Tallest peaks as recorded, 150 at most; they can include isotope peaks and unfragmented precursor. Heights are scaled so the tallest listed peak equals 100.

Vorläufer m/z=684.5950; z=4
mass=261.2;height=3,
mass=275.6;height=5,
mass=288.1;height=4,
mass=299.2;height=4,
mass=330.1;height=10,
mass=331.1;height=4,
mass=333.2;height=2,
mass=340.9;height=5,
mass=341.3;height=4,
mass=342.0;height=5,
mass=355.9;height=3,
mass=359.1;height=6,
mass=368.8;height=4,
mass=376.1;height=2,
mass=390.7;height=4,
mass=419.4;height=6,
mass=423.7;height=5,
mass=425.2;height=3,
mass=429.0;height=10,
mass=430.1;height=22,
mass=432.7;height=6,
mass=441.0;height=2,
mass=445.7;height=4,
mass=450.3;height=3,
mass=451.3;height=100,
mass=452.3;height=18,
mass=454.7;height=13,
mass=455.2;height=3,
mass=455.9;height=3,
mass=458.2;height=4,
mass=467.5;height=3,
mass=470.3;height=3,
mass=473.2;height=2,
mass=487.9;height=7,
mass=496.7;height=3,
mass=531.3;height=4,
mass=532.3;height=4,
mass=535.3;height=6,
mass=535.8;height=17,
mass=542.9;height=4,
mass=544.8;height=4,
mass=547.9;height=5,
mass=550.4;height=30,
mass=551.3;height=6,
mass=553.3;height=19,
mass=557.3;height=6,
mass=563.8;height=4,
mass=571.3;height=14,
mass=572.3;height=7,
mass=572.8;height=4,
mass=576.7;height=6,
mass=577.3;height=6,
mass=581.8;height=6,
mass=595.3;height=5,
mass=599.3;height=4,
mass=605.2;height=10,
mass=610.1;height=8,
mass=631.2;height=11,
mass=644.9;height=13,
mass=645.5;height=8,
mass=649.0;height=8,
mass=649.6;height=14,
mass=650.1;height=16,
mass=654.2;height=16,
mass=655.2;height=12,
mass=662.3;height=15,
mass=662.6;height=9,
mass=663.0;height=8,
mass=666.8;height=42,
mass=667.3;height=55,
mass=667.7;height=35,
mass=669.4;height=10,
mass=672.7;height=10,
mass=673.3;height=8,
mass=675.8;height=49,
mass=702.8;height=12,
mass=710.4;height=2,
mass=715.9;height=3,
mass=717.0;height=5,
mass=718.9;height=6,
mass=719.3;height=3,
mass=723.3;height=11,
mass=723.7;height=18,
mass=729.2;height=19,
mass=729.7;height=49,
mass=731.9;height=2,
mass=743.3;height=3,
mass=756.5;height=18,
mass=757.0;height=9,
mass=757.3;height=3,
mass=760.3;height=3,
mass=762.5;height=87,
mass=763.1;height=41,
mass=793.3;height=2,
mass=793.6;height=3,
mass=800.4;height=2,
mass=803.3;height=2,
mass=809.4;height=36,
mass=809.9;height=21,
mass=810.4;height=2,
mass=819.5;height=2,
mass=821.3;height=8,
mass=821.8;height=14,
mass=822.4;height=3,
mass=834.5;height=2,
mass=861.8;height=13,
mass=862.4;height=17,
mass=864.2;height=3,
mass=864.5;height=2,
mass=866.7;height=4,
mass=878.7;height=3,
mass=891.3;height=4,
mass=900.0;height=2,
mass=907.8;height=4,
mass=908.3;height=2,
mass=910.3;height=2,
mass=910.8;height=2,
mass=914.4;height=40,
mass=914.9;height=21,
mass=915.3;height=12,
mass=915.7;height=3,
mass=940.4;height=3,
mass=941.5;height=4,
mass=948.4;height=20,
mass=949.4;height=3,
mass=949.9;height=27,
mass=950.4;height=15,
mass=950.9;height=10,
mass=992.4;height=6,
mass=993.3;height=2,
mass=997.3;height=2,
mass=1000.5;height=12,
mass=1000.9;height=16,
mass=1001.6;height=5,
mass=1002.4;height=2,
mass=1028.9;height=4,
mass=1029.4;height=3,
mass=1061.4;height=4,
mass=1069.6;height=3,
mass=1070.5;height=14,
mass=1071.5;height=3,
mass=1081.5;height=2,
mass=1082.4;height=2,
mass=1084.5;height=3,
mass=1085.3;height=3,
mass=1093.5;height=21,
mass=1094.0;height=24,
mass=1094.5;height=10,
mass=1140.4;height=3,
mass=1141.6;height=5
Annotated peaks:
451.3: y_1
452.3: y_1 isotope
550.4: y_2
551.3: y_2 isotope
821.8: b_12 2+
914.4: y_14 2+ or b_14 2+
949.9: b_15 2+
1000.9: b_16 2+
1093.5: b_18 2+
Putative peptide: (+304.21)-STSEAQDEFEGRDAATGEVK(+304.21)
Probability correct: 0.99
Could also be: none
Modified residues: a TMTpro tag on the N-terminus and a TMTpro tag on K20
Precursor mass error: -1.2 ppm
Bonds covered: 5 of 19
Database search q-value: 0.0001
Species: Streptomyces formicae
Order taken from the database: S1-R12, D13-A15, G17-E18

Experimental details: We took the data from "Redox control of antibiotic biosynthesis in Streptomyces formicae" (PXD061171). The sample analysed here came from Streptomyces formicae. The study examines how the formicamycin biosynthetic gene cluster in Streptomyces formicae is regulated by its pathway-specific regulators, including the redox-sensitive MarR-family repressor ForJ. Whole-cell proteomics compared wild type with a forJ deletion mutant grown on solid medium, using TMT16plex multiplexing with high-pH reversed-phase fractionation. Sample details: material: whole-cell biomass; medium: SFM agar; time: 5 days growth. Enzymatic digestion was performed using trypsin. The mass spectrometer used was Orbitrap Eclipse, with CID as the fragmentation method. The fragment scans are low resolution (about ±0.5 m/z).